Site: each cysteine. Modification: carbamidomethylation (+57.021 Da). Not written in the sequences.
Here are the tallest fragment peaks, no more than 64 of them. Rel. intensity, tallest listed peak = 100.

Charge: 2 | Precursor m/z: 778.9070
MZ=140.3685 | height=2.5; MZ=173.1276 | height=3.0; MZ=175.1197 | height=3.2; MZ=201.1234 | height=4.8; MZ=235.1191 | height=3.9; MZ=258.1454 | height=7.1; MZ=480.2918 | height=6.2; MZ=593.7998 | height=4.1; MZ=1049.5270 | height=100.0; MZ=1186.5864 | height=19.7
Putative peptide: TVGIHPTVAEEFTR [0.90]
Modified residues: none | Monoisotopic mass: 1555.7995 Da | Error: -0.0 ppm | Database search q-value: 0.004 | Neutral mass: 1555.799 Da | Termini: one end was not made by the enzyme
Ion assignments: {"y1": 175.1197, "y9": 1049.5270, "y10": 1186.5864, "y10 2+": 593.7998, "b2": 201.1234, "b3": 258.1454, "a2": 173.1276, "internal HP": 235.1191}

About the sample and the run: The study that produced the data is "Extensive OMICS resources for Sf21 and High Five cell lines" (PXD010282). Species in the dataset: Spodoptera frugiperda and Trichoplusia ni. The sample: strain: High Five; material: cells; extract: tryptic peptides, high pH reversed-phase prefractionated; method: MaxQuant Andromeda peak list, HCD FTMS. The proteins underwent trypsin digestion. Peaks come from MaxQuant's processed lists, in which most multiply charged fragments are given as 1+.